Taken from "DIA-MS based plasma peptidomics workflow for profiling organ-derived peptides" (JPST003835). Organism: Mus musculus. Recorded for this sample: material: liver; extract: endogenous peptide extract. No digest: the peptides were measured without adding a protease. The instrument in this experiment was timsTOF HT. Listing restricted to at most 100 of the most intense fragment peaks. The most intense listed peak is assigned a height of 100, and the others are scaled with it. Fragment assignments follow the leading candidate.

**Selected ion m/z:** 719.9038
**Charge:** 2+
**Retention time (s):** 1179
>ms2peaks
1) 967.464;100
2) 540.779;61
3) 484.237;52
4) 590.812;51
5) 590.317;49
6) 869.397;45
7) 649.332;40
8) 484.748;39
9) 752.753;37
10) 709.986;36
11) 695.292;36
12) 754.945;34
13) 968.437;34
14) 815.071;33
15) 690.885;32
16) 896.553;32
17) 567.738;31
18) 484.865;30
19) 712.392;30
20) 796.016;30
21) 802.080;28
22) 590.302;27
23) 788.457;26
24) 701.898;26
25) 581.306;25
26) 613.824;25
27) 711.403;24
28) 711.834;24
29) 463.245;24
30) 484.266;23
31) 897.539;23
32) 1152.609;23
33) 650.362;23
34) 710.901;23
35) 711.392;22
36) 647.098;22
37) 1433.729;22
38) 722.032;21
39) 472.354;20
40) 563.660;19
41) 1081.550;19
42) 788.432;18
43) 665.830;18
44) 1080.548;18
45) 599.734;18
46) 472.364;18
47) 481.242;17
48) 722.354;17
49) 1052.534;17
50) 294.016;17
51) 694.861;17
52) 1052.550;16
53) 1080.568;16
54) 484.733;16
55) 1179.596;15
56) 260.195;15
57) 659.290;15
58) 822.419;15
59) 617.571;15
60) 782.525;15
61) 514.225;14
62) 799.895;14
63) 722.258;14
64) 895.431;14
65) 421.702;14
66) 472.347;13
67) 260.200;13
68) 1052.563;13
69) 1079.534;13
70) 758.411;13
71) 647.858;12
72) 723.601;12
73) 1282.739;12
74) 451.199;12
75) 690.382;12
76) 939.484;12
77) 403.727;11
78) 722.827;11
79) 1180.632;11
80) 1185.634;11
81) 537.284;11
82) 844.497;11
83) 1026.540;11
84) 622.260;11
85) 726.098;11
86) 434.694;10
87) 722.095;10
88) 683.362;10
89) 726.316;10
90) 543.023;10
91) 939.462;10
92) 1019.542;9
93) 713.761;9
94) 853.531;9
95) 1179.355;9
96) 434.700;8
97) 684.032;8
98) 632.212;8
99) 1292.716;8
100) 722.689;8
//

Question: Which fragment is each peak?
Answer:
- 260.195: y2
- 472.347: y4
- 782.525: y7
- 896.553: y8
- 1185.634: y11
- 434.700: b8²⁺
- 967.464: b9
- 484.237: b9²⁺
- 1080.548: b10
- 540.779: b10²⁺
- 1179.596: b11
- 590.302: b11²⁺
- 1292.716: b12
- 581.306: b11-H2O²⁺
- 939.462: a9
- 1052.550: a10
- 710.901: precursor-H2O²⁺
- 711.392: precursor-NH3²⁺
- 711.403: precursor-H2O²⁺ isotope
- 1081.550: b10 isotope

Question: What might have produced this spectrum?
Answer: RPSSDNPNVLVLK
Confidence: 0.98
Close rivals: none in contention

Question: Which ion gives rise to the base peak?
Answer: Peak at m/z 967.464, assigned b9: the first 9 residues (RPSSDNPNV), charge 1+.